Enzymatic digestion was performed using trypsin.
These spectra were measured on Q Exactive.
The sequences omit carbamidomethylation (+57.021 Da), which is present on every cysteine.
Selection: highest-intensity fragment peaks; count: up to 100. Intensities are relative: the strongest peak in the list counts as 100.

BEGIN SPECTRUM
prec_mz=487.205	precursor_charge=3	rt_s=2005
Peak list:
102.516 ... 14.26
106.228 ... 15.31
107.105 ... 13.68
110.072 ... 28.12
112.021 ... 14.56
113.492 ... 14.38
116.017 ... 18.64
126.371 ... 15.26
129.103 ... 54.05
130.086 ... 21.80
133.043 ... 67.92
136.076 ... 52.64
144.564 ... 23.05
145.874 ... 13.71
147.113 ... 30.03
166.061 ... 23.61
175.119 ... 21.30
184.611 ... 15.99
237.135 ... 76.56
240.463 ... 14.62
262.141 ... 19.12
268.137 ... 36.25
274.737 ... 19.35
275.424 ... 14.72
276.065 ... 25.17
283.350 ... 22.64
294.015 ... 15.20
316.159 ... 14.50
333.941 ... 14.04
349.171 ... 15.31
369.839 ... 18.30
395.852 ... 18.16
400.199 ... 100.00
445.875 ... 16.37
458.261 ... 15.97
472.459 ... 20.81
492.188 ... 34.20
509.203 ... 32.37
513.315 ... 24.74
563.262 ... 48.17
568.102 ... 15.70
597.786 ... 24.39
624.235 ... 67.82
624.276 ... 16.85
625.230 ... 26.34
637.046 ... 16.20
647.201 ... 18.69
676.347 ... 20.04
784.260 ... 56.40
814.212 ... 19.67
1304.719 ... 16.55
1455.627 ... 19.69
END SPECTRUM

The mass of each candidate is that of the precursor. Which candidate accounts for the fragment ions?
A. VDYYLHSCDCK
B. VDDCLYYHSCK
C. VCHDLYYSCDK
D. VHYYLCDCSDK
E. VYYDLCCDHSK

D

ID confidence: high
Ion assignments: 110.072 immonium H, 129.103 y1-H2O, 130.086 y1-NH3, 133.043 immonium C(cam), 136.076 immonium Y, 147.113 y1, 237.135 b2, 262.141 y2, 276.065 int CD, 349.171 y3, 400.199 b3, 509.203 y4, 563.262 b4, 624.235 y5, 676.347 b5, 784.260 y6